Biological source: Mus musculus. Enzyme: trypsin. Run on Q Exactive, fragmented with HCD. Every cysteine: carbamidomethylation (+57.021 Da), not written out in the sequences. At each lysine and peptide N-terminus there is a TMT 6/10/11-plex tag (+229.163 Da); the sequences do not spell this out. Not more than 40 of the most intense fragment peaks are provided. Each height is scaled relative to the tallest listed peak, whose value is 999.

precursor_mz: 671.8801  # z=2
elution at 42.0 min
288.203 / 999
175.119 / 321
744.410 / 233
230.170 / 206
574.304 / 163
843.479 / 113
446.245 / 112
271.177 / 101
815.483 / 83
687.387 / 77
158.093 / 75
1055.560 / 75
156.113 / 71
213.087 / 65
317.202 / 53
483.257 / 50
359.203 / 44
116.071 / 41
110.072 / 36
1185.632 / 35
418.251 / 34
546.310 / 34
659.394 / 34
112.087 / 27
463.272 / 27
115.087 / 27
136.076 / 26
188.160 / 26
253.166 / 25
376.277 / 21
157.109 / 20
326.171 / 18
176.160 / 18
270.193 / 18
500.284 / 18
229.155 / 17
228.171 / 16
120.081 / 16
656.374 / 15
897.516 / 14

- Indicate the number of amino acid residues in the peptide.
  Residue count: 10.

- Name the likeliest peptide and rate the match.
  #1 SEQLGVPDLR, secure

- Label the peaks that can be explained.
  [(112.09, "Imm-R-NH3"), (157.11, "y(1)-H2O+"), (158.09, "y(1)-NH3+"), (175.12, "y(1)+"), (213.09, "int. PD"), (230.17, "cleaved tag"), (270.19, "y(2)-H2O+"), (271.18, "y(2)-NH3+"), (288.20, "y(2)+"), (317.20, "b(1)+"), (326.17, "int. PDL"), (418.25, "a(2)+"), (446.25, "b(2)+"), (483.26, "y(4)-NH3+"), (500.28, "y(4)+"), (546.31, "a(3)+"), (574.30, "b(3)+"), (656.37, "y(6)+"), (659.39, "a(4)+"), (687.39, "b(4)+"), (744.41, "b(5)+"), (815.48, "a(6)+"), (843.48, "b(6)+"), (897.52, "y(8)+"), (1055.56, "b(8)+")]

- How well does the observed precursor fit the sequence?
  We calculate m/z 671.8800, so the error is +0.1 ppm.